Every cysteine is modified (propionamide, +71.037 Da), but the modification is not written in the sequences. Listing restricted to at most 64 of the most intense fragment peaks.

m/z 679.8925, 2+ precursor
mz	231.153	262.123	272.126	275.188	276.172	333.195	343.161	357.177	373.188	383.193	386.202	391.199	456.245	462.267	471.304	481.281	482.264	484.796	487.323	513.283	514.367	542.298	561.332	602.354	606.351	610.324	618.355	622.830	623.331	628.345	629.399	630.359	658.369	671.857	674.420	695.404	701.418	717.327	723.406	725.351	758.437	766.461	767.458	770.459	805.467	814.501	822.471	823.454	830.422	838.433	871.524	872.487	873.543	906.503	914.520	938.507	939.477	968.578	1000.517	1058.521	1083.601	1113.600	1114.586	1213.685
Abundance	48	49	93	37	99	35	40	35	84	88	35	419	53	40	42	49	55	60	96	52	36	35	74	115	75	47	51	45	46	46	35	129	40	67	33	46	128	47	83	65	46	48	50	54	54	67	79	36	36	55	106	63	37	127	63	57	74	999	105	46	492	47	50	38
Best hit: FKDPGLVDQLVK
Est. probability: 0.99
Mods: none | Calculated mass: 1357.7606 Da | Share of listed intensity explained: 61% | From protein: Serine--tRNA ligase, cytoplasmic (SARS1, P49591) | Residues: 27-38 | Protein's organism: Homo sapiens | Observed mass: 1357.770 Da | Order not shown by the fragments: V11-K12
Peak assignments: 276.172 is b2, 343.161 is int(VDQ), 357.177 is int(DQL), 373.188 is b3-H2O, 383.193 is int(DPGL), 391.199 is b3, 456.245 is int(LVDQ), 482.264 is int(PGLVD), 484.796 is y9 2+, 487.323 is y4, 542.298 is y10 2+, 602.354 is y5, 606.351 is y11 2+, 610.324 is int(PGLVDQ), 630.359 is a6, 658.369 is b6, 701.418 is y6, 814.501 is y7, 871.524 is y8, 968.578 is y9, 1000.517 is b9, 1083.601 is y10, 1113.600 is b10

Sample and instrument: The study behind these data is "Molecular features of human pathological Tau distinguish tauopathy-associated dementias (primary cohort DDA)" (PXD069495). organism=Homo sapiens. The sample: material: cerebral cortex; clinical group: chronic traumatic encephalopathy; extract: sarkosyl-insoluble fraction. The sample was digested using trypsin. Measured on timsTOF Pro.